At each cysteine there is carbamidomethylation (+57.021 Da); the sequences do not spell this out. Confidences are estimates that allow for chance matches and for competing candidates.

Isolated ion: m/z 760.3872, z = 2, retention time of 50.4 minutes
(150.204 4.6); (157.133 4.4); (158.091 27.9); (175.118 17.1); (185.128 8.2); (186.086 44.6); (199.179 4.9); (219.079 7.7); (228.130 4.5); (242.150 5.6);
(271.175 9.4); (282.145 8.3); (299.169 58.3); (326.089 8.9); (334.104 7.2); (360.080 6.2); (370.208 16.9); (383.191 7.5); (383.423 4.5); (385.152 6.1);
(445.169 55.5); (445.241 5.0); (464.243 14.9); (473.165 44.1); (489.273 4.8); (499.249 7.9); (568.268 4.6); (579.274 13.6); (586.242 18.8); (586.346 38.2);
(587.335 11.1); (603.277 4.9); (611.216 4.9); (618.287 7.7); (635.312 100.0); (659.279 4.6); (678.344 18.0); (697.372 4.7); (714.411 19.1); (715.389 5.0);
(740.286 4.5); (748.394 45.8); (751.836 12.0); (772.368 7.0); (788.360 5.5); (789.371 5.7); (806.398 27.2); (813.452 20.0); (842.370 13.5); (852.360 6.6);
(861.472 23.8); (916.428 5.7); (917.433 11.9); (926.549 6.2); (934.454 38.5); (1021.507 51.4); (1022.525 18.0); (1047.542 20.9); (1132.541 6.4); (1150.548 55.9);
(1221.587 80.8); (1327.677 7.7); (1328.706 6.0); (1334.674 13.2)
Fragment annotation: 635.312 -> y5, 1221.587 -> y10, 299.169 -> b3, 1150.548 -> y9, 1021.507 -> y8, 748.394 -> y6, 186.086 -> b2, 158.091 -> a2, 861.472 -> y7, 175.118 -> y1, 370.208 -> b4, 1334.674 -> y11, 271.175 -> a3, 282.145 -> b3-17, 185.128 -> int. AL, 499.249 -> b5, 618.287 -> y5-17, 772.368 -> b7, 1132.541 -> y9-18, 445.241 -> int. LPSF, 659.279 -> b6, 157.133 -> int. AL-28
Suggested sequence: NALAECILPSFER [highly likely, 90%]
Mods: only the fixed ones; Elemental formula: C66H106N18O21S; Bonds covered: 8 of 12; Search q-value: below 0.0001; Taxon: Caenorhabditis elegans; Residues whose order the peaks leave open: N1-A2, P9-E12

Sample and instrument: The origin of the sample is Caenorhabditis elegans. Sample conditions: material: embryos; treatment: heat stress (26 °C); extract: GFP-Trap immunoprecipitation. The peptides result from digestion with trypsin. Instrument: Orbitrap Exploris 480; fragmentation: HCD.